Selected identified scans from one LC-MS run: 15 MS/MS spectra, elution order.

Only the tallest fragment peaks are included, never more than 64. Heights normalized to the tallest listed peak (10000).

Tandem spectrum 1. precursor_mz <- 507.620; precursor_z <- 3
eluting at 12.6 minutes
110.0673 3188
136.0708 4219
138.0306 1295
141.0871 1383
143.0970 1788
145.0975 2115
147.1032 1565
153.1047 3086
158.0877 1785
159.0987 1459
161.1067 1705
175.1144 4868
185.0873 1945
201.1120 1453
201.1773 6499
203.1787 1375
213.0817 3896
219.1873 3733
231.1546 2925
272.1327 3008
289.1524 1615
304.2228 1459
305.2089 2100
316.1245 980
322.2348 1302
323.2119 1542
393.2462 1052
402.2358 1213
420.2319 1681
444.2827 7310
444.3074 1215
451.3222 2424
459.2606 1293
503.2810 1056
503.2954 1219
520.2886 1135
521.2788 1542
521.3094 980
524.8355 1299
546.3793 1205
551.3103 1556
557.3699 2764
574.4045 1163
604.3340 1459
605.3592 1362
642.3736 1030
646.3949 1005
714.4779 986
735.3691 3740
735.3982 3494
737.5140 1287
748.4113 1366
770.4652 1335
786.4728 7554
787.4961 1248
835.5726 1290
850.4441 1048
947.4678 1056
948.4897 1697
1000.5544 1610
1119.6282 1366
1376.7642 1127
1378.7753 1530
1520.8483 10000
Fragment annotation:
503.2954 → y4
604.3340 → y5
735.3691 → y6
947.4678 → y8
574.4045 → b2
786.4728 → b4
459.2606 → b5^2
1119.6282 → b7
272.1327 → y2-17
557.3699 → b2-17
1000.5544 → b6-18
551.3103 → b7-18^2
1520.8483 → prec
Ranked matches:
#1 [iTRAQ8plex]-RIPDMTTINR (0.99)
Formula: C57[13C]7H113N20[15N]O19S
Theoretical neutral mass: 1519.8448 Da
Share of listed intensity explained: 27%
Neutral mass: 1519.838 Da

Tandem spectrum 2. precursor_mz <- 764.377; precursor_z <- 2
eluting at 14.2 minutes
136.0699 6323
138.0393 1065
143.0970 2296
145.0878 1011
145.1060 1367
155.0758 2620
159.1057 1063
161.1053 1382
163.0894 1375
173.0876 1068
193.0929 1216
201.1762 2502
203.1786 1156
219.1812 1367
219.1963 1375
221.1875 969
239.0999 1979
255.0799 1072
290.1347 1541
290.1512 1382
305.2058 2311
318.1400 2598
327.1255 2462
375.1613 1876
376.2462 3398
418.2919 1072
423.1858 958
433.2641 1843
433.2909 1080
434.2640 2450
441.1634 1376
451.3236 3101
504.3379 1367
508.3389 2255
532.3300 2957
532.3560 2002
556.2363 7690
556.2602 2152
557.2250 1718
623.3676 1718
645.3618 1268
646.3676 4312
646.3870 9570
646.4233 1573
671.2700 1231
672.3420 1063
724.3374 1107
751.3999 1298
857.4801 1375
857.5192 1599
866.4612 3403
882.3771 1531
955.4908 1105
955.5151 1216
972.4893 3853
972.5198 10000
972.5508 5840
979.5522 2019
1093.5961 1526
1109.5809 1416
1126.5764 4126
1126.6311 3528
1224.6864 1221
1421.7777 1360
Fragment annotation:
239.0999 → y2
556.2363 → y5
671.2700 → y6
882.3771 → y8
376.2462 → b1
433.2641 → b2
532.3300 → b3
646.3870 → b4
857.4801 → b6
972.5198 → b7
1126.5764 → b9
955.4908 → b7-17
504.3379 → a3
Ranked matches:
#1 [iTRAQ8plex]-AGVNPNDPGYGY (0.99)
Formula: C61[13C]7H98N17[15N]O22
Theoretical neutral mass: 1526.7308 Da
Share of listed intensity explained: 33%
Neutral mass: 1526.739 Da

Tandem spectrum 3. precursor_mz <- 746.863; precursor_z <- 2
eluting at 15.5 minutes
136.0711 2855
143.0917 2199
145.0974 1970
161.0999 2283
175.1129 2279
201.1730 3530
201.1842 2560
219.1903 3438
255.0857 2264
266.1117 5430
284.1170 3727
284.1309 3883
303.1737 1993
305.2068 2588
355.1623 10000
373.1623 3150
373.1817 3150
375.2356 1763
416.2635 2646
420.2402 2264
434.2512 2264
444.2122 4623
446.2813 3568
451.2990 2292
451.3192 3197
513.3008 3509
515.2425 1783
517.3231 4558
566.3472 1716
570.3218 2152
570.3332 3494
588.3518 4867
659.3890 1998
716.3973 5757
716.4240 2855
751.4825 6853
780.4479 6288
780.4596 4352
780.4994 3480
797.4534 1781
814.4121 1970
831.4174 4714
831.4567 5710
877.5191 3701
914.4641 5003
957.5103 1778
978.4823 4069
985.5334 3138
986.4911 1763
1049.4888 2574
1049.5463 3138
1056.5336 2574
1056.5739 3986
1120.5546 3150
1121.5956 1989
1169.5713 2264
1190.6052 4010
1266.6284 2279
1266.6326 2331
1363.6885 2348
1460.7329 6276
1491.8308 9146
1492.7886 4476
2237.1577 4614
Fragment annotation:
375.2356 → y3
588.3518 → y6
659.3890 → y7
716.3973 → y8
831.4174 → y9
978.4823 → y10
1049.4888 → y11
1120.5546 → y12
444.2122 → b5
515.2425 → b6
570.3332 → y6-18
814.4121 → y9-17
355.1623 → b4-18
Ranked matches:
#1 [Acetyl]-ATSAAAM[Oxidation]DGAAAASLR (0.99)
Formula: C59H101N19O24S
Theoretical neutral mass: 1491.6988 Da
Share of listed intensity explained: 23%
Neutral mass: 1491.711 Da
Likely interfering peptide: [iTRAQ8plex]-AHGPLPPPPDDEFDK[iTRAQ8plex] (3+, m/z 747.40): y1 451.3192, y2 566.3472, b6 877.5191, y7 1169.5713, y8 1266.6284, y10 1460.7329

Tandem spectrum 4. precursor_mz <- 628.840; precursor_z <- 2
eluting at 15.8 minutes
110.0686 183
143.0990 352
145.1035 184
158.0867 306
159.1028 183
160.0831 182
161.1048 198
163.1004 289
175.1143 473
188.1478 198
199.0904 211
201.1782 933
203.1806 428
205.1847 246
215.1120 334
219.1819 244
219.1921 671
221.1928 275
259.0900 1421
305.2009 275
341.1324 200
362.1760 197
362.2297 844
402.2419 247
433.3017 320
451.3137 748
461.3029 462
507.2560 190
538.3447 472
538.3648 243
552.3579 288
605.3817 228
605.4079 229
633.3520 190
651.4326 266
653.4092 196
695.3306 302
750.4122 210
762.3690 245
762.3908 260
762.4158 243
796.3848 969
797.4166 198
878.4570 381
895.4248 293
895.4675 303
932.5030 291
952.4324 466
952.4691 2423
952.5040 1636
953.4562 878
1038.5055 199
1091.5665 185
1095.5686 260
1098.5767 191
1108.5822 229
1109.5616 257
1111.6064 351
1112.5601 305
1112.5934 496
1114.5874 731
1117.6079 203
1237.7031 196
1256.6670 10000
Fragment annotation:
695.3306 → y7
796.3848 → y8
362.2297 → b1
461.3029 → b2
750.4122 → b5
878.4570 → b7
215.1120 → y2-17
362.1760 → y3-17
433.3017 → a2
1256.6670 → prec
Ranked matches:
#1 [iTRAQ8plex]-GVTGMAGFGR (0.90)
Formula: C47[13C]7H89N16[15N]O15S
Theoretical neutral mass: 1255.6650 Da
Share of listed intensity explained: 39%
Neutral mass: 1255.665 Da

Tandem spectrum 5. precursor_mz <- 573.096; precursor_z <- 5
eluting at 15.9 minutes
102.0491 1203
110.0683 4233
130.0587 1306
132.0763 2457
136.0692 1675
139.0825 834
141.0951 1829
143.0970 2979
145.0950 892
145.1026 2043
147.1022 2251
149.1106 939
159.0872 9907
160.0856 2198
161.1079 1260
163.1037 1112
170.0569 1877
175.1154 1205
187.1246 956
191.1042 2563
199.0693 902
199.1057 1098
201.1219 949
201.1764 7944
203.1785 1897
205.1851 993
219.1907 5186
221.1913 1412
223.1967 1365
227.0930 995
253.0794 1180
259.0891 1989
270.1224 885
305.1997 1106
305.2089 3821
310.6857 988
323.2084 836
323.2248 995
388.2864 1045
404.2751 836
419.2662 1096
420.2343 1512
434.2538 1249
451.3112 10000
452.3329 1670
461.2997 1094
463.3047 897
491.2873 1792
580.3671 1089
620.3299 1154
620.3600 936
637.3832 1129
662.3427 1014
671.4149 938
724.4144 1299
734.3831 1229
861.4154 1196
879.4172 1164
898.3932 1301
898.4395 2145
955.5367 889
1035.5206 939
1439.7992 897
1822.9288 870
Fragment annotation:
451.3112 → y1
637.3832 → y2
491.2873 → b1
620.3299 → b2
898.4395 → b4
734.3831 → b6^2
1822.9288 → b9
620.3600 → y2-17
310.6857 → y2-17^2
463.3047 → a1
110.0683 → immonium H
305.2089 → whole tag
Ranked matches:
#1 [iTRAQ8plex]-WEYDHK[iTRAQ8plex]PEEGSEEWK[iTRAQ8plex] (0.90)
Formula: C109[13C]21H189N30[15N]3O39
Theoretical neutral mass: 2860.4436 Da
Share of listed intensity explained: 25%
Neutral mass: 2860.444 Da

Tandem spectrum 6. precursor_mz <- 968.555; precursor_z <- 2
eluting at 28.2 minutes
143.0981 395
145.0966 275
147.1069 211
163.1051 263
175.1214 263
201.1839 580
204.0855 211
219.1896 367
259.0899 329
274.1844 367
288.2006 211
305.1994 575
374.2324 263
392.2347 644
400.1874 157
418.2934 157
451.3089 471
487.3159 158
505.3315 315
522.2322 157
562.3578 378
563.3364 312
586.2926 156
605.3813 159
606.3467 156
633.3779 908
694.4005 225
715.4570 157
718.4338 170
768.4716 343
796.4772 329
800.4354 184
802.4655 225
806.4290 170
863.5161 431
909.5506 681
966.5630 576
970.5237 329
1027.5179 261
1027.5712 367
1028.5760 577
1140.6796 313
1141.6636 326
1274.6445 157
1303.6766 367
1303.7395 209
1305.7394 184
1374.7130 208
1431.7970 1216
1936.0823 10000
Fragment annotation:
175.1214 → y1
274.1844 → y2
970.5237 → y10
1027.5712 → y11
1303.6766 → y13
1374.7130 → y14
505.3315 → b2
562.3578 → b3
633.3779 → b4
909.5506 → b6
966.5630 → b7
487.3159 → b2-18
1936.0823 → prec
Ranked matches:
#1 [iTRAQ8plex]-SIGAYIGPAGGSVVEVR (0.90)
Formula: C79[13C]7H142N23[15N]O26
Theoretical neutral mass: 1935.0732 Da
Share of listed intensity explained: 56%
Neutral mass: 1935.095 Da

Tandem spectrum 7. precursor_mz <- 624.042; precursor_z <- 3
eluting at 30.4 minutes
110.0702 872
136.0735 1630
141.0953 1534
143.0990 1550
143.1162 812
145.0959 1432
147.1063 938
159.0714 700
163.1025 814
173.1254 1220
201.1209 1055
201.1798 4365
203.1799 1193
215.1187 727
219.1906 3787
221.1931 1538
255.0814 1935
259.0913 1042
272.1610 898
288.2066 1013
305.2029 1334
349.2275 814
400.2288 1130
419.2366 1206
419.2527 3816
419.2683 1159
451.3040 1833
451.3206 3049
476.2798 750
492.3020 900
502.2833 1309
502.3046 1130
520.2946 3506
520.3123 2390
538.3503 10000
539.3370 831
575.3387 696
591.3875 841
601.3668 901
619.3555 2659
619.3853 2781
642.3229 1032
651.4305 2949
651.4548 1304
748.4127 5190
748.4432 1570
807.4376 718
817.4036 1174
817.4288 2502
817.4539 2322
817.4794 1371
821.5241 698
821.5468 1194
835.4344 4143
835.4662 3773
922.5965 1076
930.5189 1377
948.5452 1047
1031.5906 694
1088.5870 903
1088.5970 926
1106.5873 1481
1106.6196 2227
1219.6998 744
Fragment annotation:
451.3206 → y1
538.3503 → y2
651.4305 → y3
821.5468 → y5
922.5965 → y6
419.2527 → b1
520.2946 → b2
748.4127 → b4
835.4344 → b5
948.5452 → b6
1106.5873 → b8
1219.6998 → b9
502.2833 → b2-18
601.3668 → b3-18
817.4288 → b5-18
930.5189 → b6-18
1088.5870 → b8-18
492.3020 → a2
591.3875 → a3
272.1610 → internal ITG
Ranked matches:
#1 [iTRAQ8plex]-NTVESITGIISK[iTRAQ8plex] (0.99)
Formula: C68[13C]14H144N20[15N]2O26
Theoretical neutral mass: 1869.1033 Da
Share of listed intensity explained: 43%
Neutral mass: 1869.104 Da

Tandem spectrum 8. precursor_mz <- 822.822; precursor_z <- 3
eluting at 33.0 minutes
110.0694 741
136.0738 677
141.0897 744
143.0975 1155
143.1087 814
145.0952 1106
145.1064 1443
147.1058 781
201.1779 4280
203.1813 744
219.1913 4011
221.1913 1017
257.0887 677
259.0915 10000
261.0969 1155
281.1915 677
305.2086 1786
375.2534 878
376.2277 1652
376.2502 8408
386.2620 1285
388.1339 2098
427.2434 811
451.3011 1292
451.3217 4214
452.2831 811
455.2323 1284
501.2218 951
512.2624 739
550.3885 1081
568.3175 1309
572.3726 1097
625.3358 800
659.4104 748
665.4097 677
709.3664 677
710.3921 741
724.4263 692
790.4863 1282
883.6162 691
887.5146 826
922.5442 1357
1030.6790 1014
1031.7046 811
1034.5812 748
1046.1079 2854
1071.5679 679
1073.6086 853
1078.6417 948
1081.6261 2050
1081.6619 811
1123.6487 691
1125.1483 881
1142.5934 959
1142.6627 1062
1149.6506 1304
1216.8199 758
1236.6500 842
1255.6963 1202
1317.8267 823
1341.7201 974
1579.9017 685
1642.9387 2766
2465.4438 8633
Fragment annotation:
451.3217 → y1
883.6162 → y2
1030.6790 → y3
1317.8267 → y6
1579.9017 → y8
1046.1079 → y13^2
376.2502 → b1
572.3726 → b3
659.4104 → b4
887.5146 → b6
1034.5812 → b7
Ranked matches:
#1 [iTRAQ8plex]-APVSLDFDTSVFK[iTRAQ8plex]K[iTRAQ8plex] (0.98)
Formula: C93[13C]21H184N25[15N]3O31
Theoretical neutral mass: 2465.4298 Da
Share of listed intensity explained: 22%
Neutral mass: 2465.444 Da

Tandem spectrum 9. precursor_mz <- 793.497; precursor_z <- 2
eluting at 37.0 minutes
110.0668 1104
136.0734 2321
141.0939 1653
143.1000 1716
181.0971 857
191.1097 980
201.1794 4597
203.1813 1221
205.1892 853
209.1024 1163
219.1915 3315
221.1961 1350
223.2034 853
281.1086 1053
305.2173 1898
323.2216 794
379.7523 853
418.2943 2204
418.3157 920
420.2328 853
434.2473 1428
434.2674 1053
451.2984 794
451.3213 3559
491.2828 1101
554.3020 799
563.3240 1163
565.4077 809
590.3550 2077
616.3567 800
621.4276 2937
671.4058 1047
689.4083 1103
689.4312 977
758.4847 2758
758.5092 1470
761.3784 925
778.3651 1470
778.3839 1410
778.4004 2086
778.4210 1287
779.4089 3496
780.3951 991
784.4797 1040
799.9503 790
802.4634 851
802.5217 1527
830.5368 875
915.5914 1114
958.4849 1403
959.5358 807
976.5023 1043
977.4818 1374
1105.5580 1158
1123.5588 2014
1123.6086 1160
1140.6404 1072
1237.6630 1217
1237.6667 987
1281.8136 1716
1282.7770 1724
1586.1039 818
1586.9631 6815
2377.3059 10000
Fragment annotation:
451.3213 → y1
671.4058 → y3
784.4797 → y4
418.2943 → b1
590.3550 → b3
689.4083 → b4
915.5914 → b6
136.0734 → immonium Y
Ranked matches:
#1 [iTRAQ8plex]-LGDVILGYK[iTRAQ8plex] (0.90)
Formula: C60[13C]14H124N16[15N]2O19
Theoretical neutral mass: 1584.9701 Da
Share of listed intensity explained: 14%
Neutral mass: 1584.979 Da

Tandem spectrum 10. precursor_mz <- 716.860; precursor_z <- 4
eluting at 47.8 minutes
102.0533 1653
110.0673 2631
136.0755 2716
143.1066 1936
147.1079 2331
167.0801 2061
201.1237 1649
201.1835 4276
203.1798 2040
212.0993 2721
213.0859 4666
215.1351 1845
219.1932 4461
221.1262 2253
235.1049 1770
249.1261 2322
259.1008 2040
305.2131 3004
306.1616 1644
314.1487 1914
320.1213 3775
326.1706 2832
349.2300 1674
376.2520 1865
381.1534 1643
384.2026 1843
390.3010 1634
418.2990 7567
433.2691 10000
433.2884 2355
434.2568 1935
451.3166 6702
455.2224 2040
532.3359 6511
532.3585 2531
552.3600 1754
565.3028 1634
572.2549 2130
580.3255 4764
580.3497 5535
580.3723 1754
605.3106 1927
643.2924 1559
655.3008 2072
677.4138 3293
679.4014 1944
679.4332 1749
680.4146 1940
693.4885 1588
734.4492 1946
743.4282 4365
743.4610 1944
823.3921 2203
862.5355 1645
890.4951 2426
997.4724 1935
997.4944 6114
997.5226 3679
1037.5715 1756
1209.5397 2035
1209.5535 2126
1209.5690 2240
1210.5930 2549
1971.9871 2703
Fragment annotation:
306.1616 → y2
572.2549 → y4
643.2924 → y5
997.4944 → y9
1209.5690 → y11
418.2990 → b1
532.3359 → b2
743.4282 → b4
890.4951 → b5
1037.5715 → b6
390.3010 → a1
320.1213 → internal DFG
102.0533 → immonium E
305.2131 → whole tag
Ranked matches:
#1 [iTRAQ8plex]-INPNFFVDFGAEPDGPSLAHEMR (0.90)
Formula: C122[13C]7H190N33[15N]O38S
Theoretical neutral mass: 2863.3906 Da
Share of listed intensity explained: 26%
Neutral mass: 2863.411 Da

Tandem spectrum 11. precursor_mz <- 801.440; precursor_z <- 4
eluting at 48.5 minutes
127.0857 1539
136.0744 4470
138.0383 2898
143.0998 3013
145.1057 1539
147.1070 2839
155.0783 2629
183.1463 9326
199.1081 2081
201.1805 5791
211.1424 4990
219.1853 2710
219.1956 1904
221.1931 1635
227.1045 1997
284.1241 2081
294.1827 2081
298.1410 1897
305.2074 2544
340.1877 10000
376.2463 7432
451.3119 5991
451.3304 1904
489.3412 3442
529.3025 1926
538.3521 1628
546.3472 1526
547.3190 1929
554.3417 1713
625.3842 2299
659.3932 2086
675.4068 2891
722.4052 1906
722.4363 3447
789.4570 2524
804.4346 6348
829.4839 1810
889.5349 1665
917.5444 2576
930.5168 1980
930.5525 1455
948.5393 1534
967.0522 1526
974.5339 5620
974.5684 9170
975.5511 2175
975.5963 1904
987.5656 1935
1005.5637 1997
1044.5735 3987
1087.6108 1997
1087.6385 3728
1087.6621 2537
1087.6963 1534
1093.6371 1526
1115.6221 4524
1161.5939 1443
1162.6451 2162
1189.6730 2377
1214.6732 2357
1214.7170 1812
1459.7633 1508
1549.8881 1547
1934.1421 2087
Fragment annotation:
451.3119 → y1
538.3521 → y2
625.3842 → y3
722.4363 → y4
948.5393 → y6
1005.5637 → y7
529.3025 → b2
987.5656 → b6
1044.5735 → b7
1115.6221 → b8
1214.6732 → b9
930.5168 → y6-18
1087.6108 → y8-17
Ranked matches:
#1 [iTRAQ8plex]-HSPTLFGAVVMIDDPLTVGPEPSSK[iTRAQ8plex] (0.90)
Formula: C130[13C]14H232N34[15N]2O43S
Theoretical neutral mass: 3201.7205 Da
Share of listed intensity explained: 19%
Neutral mass: 3201.731 Da

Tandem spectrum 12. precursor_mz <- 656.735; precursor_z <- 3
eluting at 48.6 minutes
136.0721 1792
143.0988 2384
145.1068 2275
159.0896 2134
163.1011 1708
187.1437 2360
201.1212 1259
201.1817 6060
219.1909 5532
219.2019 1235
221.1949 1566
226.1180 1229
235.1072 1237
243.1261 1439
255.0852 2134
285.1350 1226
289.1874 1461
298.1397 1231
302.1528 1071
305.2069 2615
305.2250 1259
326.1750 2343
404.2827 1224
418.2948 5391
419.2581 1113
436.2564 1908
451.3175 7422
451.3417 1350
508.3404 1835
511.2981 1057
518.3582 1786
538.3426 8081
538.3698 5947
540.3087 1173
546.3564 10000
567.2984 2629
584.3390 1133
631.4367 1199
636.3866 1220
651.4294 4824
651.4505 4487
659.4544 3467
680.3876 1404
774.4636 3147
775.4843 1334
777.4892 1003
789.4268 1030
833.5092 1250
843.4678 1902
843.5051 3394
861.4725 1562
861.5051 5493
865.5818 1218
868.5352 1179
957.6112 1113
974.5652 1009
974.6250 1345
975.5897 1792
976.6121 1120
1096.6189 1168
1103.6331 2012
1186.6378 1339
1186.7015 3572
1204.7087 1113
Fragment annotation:
451.3175 → y1
538.3426 → y2
651.4294 → y3
865.5818 → y5
418.2948 → b1
546.3564 → b2
774.4636 → b4
861.5051 → b5
974.5652 → b6
1103.6331 → b7
976.6121 → y6-18
518.3582 → a2
631.4367 → a3
Ranked matches:
#1 [iTRAQ8plex]-LQIDSLETILSK[iTRAQ8plex] (0.99)
Formula: C74[13C]14H154N20[15N]2O27
Theoretical neutral mass: 1967.1764 Da
Share of listed intensity explained: 35%
Neutral mass: 1967.183 Da

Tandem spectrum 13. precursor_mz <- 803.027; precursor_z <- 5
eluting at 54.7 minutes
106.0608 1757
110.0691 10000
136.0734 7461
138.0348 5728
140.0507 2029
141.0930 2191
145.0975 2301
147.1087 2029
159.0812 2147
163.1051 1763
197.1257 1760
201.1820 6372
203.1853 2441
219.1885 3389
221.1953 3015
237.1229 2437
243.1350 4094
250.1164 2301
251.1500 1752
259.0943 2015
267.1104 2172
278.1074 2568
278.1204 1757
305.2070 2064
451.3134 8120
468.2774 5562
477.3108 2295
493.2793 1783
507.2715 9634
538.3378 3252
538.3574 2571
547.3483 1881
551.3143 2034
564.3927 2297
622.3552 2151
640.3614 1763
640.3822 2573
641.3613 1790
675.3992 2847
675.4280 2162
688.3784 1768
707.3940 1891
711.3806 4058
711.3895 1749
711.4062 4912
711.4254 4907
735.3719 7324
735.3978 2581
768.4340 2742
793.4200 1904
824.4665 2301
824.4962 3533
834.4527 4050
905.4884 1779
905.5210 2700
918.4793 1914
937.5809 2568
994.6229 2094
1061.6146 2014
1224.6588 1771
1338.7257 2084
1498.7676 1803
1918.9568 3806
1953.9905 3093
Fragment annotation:
451.3134 → y1
538.3574 → y2
675.3992 → y3
905.4884 → y5
1224.6588 → y8
468.2774 → b1
640.3614 → b3
711.4062 → b4
824.4962 → b5
937.5809 → b6
551.3143 → b2-18
622.3552 → b3-18
110.0691 → immonium H
136.0734 → immonium Y
Ranked matches:
#1 [iTRAQ8plex]-YTAALLGYAEEHETTVLELTYNYGVTEHSK[iTRAQ8plex] (0.90)
Formula: C167[13C]14H276N42[15N]2O58
Theoretical neutral mass: 4010.0411 Da
Share of listed intensity explained: 29%
Neutral mass: 4010.099 Da

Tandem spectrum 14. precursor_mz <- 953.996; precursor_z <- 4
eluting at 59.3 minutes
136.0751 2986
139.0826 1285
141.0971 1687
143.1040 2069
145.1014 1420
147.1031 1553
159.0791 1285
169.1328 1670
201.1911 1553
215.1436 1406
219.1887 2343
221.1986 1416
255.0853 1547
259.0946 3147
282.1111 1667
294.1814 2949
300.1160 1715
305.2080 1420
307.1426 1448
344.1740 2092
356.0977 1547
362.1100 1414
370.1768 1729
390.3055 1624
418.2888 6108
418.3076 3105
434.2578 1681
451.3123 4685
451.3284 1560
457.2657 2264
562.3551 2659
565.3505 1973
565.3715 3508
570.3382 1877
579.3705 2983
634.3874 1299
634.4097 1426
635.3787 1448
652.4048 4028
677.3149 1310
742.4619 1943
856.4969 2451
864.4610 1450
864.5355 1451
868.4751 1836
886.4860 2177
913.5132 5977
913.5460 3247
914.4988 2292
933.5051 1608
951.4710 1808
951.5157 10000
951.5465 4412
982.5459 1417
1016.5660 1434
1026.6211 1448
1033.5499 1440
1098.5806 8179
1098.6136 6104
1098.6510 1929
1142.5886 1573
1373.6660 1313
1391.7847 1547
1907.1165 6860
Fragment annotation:
451.3123 → y1
579.3705 → y2
856.4969 → y5
913.5132 → y6
457.2657 → y6^2
418.2888 → b1
565.3715 → b2
652.4048 → b3
951.5157 → b6
1098.5806 → b7
1391.7847 → b10
562.3551 → y2-17
634.3874 → b3-18
933.5051 → b6-18
390.3055 → a1
294.1814 → internal PPV
136.0751 → immonium Y
Ranked matches:
#1 [iTRAQ8plex]-IFSPSDFPPVYLNTTIEEDMDAIGGGYQK[iTRAQ8plex] (0.90)
Formula: C159[13C]14H262N38[15N]2O54S
Theoretical neutral mass: 3811.9116 Da
Share of listed intensity explained: 41%
Neutral mass: 3811.955 Da

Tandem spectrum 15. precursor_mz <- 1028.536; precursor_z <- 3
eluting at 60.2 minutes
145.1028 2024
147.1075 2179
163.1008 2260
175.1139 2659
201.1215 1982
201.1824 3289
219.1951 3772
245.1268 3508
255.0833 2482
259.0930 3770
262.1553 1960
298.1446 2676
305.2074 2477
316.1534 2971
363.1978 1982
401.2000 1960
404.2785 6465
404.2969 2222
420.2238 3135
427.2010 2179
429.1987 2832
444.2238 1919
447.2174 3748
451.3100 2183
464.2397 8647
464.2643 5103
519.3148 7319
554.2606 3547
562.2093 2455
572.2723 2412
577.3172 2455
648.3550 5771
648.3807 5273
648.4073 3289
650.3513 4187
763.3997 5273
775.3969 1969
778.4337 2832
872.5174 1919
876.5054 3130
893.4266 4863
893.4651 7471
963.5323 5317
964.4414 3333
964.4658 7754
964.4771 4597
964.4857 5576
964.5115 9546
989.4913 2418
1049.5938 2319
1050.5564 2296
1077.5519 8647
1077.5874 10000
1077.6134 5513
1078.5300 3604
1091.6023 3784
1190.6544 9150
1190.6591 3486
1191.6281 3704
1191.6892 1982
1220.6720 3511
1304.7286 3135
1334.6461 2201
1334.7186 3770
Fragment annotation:
262.1553 → y2
363.1978 → y3
464.2397 → y4
648.3550 → y6
763.3997 → y7
1334.6461 → y12
404.2785 → b1
519.3148 → b2
650.3513 → b3
893.4266 → b5
964.4658 → b6
1077.5519 → b7
1190.6544 → b8
245.1268 → y2-17
447.2174 → y4-17
401.2000 → internal DAIT
Ranked matches:
#1 [iTRAQ8plex]-VDMQDALLIMDSLDQQSLDAITTSR (0.99)
Formula: C122[13C]7H219N34[15N]O47S2
Theoretical neutral mass: 3082.5469 Da
Share of listed intensity explained: 33%
Neutral mass: 3082.586 Da

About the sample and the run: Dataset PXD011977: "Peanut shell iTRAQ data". Sample from Arachis hypogaea. Sample conditions: run type: fraction series; material: shell; extract: high-pH reversed-phase peptide fraction; itraq channels: mixed treatment conditions. Peptides were generated by digestion with trypsin. These spectra were measured on TripleTOF 5600.